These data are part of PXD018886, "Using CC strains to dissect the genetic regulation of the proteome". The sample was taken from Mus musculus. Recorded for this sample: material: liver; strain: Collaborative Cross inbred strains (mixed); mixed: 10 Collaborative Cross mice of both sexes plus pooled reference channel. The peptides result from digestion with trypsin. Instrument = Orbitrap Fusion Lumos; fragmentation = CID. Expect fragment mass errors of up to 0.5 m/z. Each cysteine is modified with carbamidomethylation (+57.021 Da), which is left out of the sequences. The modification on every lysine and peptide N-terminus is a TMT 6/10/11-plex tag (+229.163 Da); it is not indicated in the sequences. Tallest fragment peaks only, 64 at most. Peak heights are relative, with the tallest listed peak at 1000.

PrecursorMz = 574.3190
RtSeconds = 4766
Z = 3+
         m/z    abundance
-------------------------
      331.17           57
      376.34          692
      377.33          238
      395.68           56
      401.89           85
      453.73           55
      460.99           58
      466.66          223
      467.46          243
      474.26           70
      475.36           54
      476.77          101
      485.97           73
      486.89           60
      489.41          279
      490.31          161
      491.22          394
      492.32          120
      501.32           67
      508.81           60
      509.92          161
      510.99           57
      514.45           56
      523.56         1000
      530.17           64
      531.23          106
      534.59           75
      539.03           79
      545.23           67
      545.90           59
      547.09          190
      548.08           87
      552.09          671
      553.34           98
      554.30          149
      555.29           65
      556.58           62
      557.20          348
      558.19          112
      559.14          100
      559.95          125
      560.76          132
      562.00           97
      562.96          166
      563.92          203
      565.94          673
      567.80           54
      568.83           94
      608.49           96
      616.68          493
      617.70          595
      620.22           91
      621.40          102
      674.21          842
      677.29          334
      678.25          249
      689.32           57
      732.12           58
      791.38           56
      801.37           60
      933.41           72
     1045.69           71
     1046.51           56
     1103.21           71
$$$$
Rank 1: VYYVSEMMLK
Confidence: very likely, 90%
Calculated monoisotopic mass: 1719.9345 Da
Explained intensity: 18%
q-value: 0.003
From protein: 60S ribosome subunit biogenesis protein NIP7 homolog (Nip7, Q9CXK8)
Location: 44-53
Species: Mus musculus
Precursor neutral mass: 1719.935 Da
Residues the ladder does not order: V1-E6
Peak identities: y(1) = 376.34, y(2) = 489.41, y(3) = 620.22, b(6)^2 = 485.97, b(8)^2 = 616.68, b(2)-H2O = 474.26, b(6)-H2O^2 = 476.77, y(1) 13C = 377.33